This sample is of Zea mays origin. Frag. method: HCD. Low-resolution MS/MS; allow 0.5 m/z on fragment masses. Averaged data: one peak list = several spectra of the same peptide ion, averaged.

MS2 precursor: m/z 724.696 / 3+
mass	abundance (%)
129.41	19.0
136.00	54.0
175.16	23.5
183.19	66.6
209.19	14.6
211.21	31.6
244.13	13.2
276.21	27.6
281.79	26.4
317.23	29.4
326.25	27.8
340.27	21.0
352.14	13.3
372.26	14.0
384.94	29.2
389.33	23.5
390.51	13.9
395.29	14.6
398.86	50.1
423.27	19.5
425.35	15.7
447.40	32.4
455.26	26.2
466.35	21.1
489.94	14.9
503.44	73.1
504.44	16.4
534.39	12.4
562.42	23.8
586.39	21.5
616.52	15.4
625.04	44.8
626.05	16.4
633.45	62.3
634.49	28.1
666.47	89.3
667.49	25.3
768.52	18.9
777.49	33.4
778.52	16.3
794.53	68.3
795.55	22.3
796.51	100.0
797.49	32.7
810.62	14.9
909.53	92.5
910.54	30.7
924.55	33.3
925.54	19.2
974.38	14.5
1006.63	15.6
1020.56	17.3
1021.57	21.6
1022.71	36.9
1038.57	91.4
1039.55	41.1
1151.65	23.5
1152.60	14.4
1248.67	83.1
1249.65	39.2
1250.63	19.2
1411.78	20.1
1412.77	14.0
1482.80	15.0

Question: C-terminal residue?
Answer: R = arginine.

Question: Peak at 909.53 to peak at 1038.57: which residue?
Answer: Subtraction gives 129.04, which matches the residue mass of glutamate (E) (129.04).

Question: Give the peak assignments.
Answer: 136.00 imm. Y; 175.16 y1; 276.21 y2; 372.26 y3-17; 389.33 y3; 455.26 y7^2; 503.44 y4; 504.44 y4 iso1; 625.04 y10^2; 666.47 y5; 667.49 y5 iso1; 777.49 y6-17; 778.52 y6-17 iso1; 794.53 y6; 795.55 y6 iso1; 810.62 y13^2; 909.53 y7; 910.54 y7 iso1; 924.55 b9; 925.54 b9 iso1; 974.38 y16^2; 1020.56 y8-18; 1021.57 b10; 1022.71 y17^2; 1038.57 y8; 1039.55 y8 iso1; 1151.65 y9; 1152.60 y9 iso1; 1248.67 y10; 1249.65 y10 iso1; 1411.78 y11; 1412.77 y11 iso1; 1482.80 y12

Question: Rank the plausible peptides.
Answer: GAPIDVHAYPLEDQYNITR
How sure: near certain

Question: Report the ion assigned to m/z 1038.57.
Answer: The signal at m/z 1038.57 corresponds to y8, namely the last 8 residues (EDQYNITR), charge 1+.

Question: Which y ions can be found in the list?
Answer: y1, y2, y3, y4, y5, y6, y7, y8, y9, y10, y11, y12, y13, y16 and y17.

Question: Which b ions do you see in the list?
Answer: b9 and b10.